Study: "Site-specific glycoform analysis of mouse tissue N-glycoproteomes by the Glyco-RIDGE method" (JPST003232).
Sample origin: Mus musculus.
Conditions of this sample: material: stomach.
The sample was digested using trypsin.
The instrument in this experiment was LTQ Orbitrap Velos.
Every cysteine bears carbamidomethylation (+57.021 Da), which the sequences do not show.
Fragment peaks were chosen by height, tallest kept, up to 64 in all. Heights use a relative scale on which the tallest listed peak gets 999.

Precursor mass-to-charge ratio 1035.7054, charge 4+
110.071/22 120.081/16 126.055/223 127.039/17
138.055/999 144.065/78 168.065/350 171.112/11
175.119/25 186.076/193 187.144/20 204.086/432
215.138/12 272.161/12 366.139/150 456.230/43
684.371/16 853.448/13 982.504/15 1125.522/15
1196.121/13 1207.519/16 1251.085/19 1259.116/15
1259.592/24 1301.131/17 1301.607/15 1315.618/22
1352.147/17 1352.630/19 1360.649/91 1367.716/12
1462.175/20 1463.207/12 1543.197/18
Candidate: TLGISPFHEFADVVFTAN[Glycan:HexNAc4Hex5]DSGHR [90%]
Molecular formula: C175H267N35O80
Mass error: +0.6 ppm
Intensity explained: 85%
Bonds covered: 7 of 22
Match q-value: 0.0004
Source protein: Transthyretin (Ttr, P07309)
Residues: 101-123
Measured neutral mass: 4138.792 Da
Peak identities: imm H at 110.071 | imm F at 120.081 | ox HexNAc fragment at 138.055 | ox HexNAc fragment at 144.065 | ox HexNAc-2H2O at 168.065 | internal LG at 171.112 | y1 at 175.119 | ox HexNAc-H2O at 186.076 | a2 at 187.144 | ox HexNAc at 204.086 | b2 at 215.138 | b3 at 272.161 | ox HexHexNAc at 366.139 | y4 at 456.230 | b8 at 853.448 | b9 at 982.504 | Y0++ at 1259.116 | b12 at 1315.618 | Y1++ at 1360.649 | Y2++ at 1462.175 | Y3++ at 1543.197